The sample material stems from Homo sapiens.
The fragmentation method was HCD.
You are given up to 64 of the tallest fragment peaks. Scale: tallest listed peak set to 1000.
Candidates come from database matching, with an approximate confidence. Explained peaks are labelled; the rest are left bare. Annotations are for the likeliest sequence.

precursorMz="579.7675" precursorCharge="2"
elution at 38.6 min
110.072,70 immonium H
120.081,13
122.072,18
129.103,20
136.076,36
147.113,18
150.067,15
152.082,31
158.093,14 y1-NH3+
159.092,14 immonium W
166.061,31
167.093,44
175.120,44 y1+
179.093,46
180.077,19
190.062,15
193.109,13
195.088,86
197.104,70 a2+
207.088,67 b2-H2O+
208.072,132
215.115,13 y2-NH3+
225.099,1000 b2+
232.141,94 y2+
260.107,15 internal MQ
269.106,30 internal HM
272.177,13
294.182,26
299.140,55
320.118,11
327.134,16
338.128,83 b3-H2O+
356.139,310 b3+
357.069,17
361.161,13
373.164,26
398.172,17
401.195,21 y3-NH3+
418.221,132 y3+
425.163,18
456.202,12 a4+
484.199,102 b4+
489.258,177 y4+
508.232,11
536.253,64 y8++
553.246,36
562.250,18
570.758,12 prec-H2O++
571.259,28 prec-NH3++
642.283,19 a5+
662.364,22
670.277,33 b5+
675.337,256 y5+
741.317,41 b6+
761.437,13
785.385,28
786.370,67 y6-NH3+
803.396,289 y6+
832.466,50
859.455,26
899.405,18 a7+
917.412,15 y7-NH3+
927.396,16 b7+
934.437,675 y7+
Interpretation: SHMQWAWGR, probability 99%
Modified residues: none
Molecular formula: C52H71N17O12S
Theoretical neutral mass: 1157.5189 Da
Precursor error: +1.3 ppm
Intensity explained: 80%
Bond coverage: 8 of 8
Source protein: Phosphatidate phosphatase LPIN3 (LPIN3, Q9BQK8)
Position in protein: 242-250
Residues the ladder does not order: none